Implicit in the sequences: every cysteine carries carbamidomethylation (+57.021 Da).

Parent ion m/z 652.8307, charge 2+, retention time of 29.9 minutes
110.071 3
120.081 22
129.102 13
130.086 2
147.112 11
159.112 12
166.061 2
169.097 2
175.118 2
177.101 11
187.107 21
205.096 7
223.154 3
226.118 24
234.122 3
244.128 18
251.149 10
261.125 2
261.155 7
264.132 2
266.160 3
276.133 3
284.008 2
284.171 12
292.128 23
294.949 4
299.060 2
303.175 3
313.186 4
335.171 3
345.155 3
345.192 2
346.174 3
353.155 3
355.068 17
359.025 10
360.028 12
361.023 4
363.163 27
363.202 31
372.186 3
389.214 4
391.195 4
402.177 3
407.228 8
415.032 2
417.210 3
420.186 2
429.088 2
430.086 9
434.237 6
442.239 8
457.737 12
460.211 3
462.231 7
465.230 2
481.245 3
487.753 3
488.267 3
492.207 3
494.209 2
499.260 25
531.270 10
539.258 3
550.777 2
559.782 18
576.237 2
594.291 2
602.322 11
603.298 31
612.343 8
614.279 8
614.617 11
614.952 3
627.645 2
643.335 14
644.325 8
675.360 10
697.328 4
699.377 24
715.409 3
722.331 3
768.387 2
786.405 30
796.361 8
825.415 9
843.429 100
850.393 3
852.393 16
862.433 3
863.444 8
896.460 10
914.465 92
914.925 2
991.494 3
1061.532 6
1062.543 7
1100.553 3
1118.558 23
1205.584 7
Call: VSGFAGSSIGGTHK
Conf.: 0.99
Mods: none; Chemical formula: C56H89N17O19; Theoretical neutral mass: 1303.6521 Da; Intensity explained: 71%; Organism: Homo sapiens; Precursor neutral mass: 1303.647 Da; Stretches of unproven order: G11-T12
Ion assignments: 110.071 [immonium H]; 120.081 [immonium F]; 129.102 [y1-H2O]; 130.086 [y1-NH3]; 147.112 [y1]; 159.112 [a2]; 169.097 [b2-H2O]; 177.101 [int. GF-CO]; 187.107 [b2]; 205.096 [int. GF]; 226.118 [b3-H2O]; 244.128 [b3]; 266.160 [y2-H2O]; 276.133 [int. GFA]; 284.171 [y2]; 292.128 [int. SGF]; 353.155 [int. GGTH]; 363.163 [int. SGFA]; 363.202 [a4]; 391.195 [b4]; 434.237 [a5]; 442.239 [y4]; 457.737 [y10^2]; 462.231 [b5]; 481.245 [y5-H2O]; 499.260 [y5]; 531.270 [y11^2]; 550.777 [y12-H2O^2]; 559.782 [y12^2]; 594.291 [y13-H2O^2]; 603.298 [y13^2]; 612.343 [y6]; 699.377 [y7]; 786.405 [y8]; 825.415 [y9-H2O]; 843.429 [y9]; 896.460 [y10-H2O]; 914.465 [y10]; 1061.532 [y11]; 1062.543 [y11 isotope]; 1100.553 [y12-H2O]; 1118.558 [y12]; 1205.584 [y13]

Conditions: The sample is from Homo sapiens. These are HCD spectra.